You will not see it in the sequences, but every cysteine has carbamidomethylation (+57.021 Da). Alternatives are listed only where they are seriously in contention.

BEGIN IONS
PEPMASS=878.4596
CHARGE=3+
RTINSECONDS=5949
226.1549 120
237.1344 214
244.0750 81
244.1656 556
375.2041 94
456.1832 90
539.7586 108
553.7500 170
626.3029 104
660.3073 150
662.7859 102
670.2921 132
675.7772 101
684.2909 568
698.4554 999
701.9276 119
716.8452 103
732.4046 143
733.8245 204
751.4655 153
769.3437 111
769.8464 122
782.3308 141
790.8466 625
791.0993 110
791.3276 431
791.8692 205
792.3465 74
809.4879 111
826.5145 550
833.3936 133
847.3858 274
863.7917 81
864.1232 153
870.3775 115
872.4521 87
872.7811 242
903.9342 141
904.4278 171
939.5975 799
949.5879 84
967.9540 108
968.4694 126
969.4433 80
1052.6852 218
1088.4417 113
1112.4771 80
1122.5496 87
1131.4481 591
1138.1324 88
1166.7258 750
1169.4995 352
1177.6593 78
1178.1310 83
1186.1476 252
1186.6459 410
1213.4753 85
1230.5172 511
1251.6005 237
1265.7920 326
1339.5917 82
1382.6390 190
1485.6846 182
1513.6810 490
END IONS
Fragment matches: y6 698.4554; y21++ 1186.6459; b10 1131.4481; b11 +V 1230.5172; b12++ +H 684.2909; b13++ +V 733.8245; b14++ +N 790.8466; b15++ +I 847.3858; b16++ +L 903.9342; y7-H2O 809.4879; y21-NH3++ 1178.1310; b2-H2O 244.0750; b12-NH3++ 675.7772; b14-NH3++ 782.3308; precursor-H2O+++ 872.4521; precursor-NH3+++ 872.7811; b16++ 13C 904.4278
Ranked matches:
- [Carbamyl]-SMPGNTNRDDVHVNILEPVIITR (very low, 35%)
- something unlisted (medium, 65%)

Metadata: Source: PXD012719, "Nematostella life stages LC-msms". The sample under study is from Nematostella vectensis. Proteolysis was carried out with trypsin. Note that the data were acquired on Q Exactive with HCD fragmentation.